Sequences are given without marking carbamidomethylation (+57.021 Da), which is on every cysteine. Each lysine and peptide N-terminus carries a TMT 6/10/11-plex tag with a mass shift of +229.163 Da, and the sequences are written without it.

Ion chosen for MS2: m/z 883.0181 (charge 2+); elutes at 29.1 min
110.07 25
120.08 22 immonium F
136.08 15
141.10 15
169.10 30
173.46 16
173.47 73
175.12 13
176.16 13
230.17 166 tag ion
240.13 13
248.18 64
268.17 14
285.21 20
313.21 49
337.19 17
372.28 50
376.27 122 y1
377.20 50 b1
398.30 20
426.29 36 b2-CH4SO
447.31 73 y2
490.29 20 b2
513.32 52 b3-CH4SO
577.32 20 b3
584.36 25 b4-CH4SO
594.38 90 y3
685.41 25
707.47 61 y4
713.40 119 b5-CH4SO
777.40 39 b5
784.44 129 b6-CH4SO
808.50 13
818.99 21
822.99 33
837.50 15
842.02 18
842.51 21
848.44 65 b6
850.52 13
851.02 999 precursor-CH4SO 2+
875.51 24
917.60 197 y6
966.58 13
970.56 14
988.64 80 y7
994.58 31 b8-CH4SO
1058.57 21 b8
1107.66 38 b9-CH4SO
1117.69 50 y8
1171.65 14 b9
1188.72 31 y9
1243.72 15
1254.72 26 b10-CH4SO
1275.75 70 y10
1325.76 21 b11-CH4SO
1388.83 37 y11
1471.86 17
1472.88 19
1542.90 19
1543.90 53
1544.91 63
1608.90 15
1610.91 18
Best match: M[Oxidation]ISAEAPILFAK [almost certain, 99%]
Elemental formula: C76[13C]8H139N15[15N]2O21S; Monoisotopic mass: 1764.0261 Da; Mass error: -2.5 ppm; Intensity explained: 76%; Bonds covered: 10 of 11; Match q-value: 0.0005; From protein: Core Histone H2A/H2B/H3 domain-containing protein (CTHT_0022520, G0S4E4); Protein positions: 103-114; Residues whose order the peaks leave open: P7-I8

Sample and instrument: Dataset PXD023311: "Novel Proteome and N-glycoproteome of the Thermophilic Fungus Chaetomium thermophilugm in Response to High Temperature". Derived from Thermochaetoides thermophila. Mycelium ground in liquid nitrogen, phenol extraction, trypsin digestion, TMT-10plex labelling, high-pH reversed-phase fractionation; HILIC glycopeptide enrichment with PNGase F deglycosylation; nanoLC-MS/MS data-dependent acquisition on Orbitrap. Recorded for this sample: strain: CGMCC 3.17990; material: mycelium; medium: CCM medium; time: 3 days growth; temperature: 30, 50 and 55 °C mixed in one TMT set; fraction: 16. Proteolysis was carried out with trypsin. Fragment spectra were generated by HCD and measured on Q Exactive Plus.